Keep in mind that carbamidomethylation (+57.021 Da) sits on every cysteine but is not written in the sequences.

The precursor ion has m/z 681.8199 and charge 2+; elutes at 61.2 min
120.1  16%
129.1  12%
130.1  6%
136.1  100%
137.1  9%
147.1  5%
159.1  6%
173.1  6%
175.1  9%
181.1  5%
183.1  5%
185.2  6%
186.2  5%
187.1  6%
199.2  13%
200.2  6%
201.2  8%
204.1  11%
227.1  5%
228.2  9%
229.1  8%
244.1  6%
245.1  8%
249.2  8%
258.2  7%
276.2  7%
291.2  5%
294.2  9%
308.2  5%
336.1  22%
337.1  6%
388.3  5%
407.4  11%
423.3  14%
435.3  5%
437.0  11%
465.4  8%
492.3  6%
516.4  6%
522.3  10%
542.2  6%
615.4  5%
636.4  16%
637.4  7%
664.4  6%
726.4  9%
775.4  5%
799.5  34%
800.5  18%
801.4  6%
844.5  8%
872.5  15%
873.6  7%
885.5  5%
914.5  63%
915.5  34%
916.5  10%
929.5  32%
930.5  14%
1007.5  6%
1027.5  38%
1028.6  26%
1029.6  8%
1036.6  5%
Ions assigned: y1 +R = 175.1, y2 +T = 276.2, y3 +F = 423.3, y4 +V = 522.3, y5 +N = 636.4, y6 +Y = 799.5, y7 +D = 914.5, y8 +L = 1027.5, b2 +DG = 173.1, b3 +Y = 336.1, y2-H2O = 258.2, a3 = 308.2, F immonium = 120.1, Y immonium = 136.1, y5 M+1 = 637.4, y6 M+1 = 800.5, y7 M+1 = 915.5, y8 M+1 = 1028.6
Putative IDs:
#1 DGYLDYNVFTR, probability 0.99
Chemical formula: C62H87N15O20 | Calculated monoisotopic mass: 1361.6252 Da | Precursor mass error: +0.0 ppm | Intensity explained: 54% | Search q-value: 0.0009 | Neutral mass: 1361.625 Da | Residues whose order the peaks leave open: D1-G2

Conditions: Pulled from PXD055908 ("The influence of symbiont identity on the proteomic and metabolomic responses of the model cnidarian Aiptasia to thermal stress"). Species of origin: Exaiptasia diaphana. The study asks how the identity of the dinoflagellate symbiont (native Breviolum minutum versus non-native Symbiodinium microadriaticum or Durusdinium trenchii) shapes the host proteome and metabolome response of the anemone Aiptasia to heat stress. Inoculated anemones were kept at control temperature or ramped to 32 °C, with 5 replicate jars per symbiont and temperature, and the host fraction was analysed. Protein digestion was performed with trypsin. Spectra were recorded on Orbitrap Fusion Lumos using HCD fragmentation. Expect fragment mass errors of up to 0.5 m/z.